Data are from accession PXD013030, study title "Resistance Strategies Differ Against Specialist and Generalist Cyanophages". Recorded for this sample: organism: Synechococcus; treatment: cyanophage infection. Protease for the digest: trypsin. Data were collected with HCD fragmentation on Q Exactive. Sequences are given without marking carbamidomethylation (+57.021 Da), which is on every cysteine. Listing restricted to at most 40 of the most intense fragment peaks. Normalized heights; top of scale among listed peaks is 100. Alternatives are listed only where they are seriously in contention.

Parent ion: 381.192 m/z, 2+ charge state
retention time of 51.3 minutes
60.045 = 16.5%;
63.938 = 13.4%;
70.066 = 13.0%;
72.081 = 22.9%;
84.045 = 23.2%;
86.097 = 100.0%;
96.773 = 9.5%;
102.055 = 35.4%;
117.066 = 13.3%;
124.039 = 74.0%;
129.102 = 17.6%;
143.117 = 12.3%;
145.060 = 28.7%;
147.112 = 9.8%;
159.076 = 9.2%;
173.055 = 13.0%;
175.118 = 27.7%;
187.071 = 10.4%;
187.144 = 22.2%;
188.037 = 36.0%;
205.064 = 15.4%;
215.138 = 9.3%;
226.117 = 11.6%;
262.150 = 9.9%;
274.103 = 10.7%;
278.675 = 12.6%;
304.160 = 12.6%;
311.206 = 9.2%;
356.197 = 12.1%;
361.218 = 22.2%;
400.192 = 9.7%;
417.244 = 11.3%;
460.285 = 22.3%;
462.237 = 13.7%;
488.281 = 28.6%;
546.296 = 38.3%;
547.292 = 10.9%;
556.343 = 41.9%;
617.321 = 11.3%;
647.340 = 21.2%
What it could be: {"SGEAIER": "confident"}
Mods: none | Explained intensity: 38% | Order not shown by the fragments: S1-G2
Fragment assignments:
ion	m/z
a1	60.045
E-H2O immonium	84.045
L/I immonium	86.097
E immonium	102.055
a2	117.066
b2	145.060
y1	175.118
b3	274.103
y2	304.160
y3	417.244
y4	488.281
y5	617.321